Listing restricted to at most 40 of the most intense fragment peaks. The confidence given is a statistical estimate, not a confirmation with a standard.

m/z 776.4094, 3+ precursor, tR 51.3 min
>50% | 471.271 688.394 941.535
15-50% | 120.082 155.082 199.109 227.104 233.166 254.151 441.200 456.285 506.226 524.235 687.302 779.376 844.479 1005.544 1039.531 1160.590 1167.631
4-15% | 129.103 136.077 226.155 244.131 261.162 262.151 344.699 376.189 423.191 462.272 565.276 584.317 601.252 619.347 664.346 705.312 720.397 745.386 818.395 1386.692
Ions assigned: y(1)-H2O = 129.10, imm Y = 136.08, int(PG) = 155.08, int(PT) = 199.11, int(PE) = 227.10, int(DK) = 244.13, int(PGV) = 254.15, y(6)^2+ = 344.70, b(4)-H2O = 423.19, b(4) = 441.20, int(LDKV) = 456.29, y(9)^2+ = 471.27, b(5)-H2O = 524.24, y(11)^2+ = 584.32, b(6)-H2O = 687.30, y(6) = 688.39, b(6) = 705.31, b(7) = 818.40, y(8) = 844.48, y(9) = 941.54, b(10) = 1160.59, y(11) = 1167.63, b(12) = 1386.69
Peptide matches:
1. [-17.0265]-QDLTTYLDKVPEPGVPTETIK, probability 90%
Mods: cyclisation to pyroglutamate on the N-terminus; Formula: C105H167N23O36; Theoretical neutral mass: 2326.1944 Da; Backbone bonds with an ion: 7 of 20; Protein: Cyclin-dependent kinase 6 (CDK6, Q00534); Position in protein: 103-123; Species: Homo sapiens; Measured neutral mass: 2326.206 Da

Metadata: Origin (species): Homo sapiens. Fragmentation mode: HCD.